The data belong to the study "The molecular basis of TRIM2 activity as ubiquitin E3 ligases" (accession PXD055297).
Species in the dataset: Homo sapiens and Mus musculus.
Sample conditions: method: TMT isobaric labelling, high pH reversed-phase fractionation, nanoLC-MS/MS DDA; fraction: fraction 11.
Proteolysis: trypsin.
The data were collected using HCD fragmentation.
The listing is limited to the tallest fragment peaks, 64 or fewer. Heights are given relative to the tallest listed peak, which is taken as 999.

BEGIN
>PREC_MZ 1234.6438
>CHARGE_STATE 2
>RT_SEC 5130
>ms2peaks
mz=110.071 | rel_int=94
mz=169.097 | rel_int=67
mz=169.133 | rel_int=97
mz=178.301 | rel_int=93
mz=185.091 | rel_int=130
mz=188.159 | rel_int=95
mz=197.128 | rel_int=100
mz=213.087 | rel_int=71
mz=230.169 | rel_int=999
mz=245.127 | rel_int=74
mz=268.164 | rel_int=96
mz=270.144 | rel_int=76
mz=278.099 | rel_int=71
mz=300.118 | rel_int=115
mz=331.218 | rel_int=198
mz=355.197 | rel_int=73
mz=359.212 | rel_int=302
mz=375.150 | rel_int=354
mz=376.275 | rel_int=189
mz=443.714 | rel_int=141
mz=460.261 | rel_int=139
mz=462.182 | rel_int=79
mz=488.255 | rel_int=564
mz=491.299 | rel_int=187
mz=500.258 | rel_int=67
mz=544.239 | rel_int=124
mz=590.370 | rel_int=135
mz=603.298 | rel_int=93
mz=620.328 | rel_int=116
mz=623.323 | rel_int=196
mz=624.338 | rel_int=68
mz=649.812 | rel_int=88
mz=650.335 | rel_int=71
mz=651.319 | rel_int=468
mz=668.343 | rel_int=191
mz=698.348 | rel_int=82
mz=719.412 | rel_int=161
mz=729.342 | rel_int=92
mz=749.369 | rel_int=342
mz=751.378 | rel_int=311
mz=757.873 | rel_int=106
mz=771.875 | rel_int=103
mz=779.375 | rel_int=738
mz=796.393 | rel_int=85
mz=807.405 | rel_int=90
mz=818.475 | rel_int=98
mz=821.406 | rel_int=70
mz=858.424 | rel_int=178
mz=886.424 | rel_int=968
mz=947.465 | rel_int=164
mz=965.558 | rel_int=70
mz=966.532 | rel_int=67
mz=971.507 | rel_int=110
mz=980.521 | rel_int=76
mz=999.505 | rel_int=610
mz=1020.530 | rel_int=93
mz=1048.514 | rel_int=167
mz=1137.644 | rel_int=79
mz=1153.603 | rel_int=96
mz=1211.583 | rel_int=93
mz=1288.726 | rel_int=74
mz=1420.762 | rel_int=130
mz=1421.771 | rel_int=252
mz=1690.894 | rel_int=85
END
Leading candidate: (tmt)-EEYQPATPGLGMFVEVK(tmt)D, 0.99
PTMs: a TMT 6/10/11-plex tag on the N-terminus and a TMT 6/10/11-plex tag on K17 | Intensity explained: 47% | Cleavages seen: 11 of 17 | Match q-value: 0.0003 | Precursor neutral mass: 2467.273 Da | Termini: one end was not made by the enzyme | Order not fixed by the main ion series: P5-A6, P8-L10, G11-F13, K17-D18
Interpreted peaks: 491.299 y2, 590.370 y3, 719.412 y4, 818.475 y5, 1153.603 y8, 1420.762 y11, 359.212 b1, 488.255 b2, 651.319 b3, 779.375 b4, 947.465 b6, 1048.514 b7, 858.424 b5-H2O, 331.218 a1, 460.261 a2, 623.323 a3, 751.378 a4, 268.164 int PGL, 270.144 int PAT, 603.298 int PGLGMF, 230.169 tag ion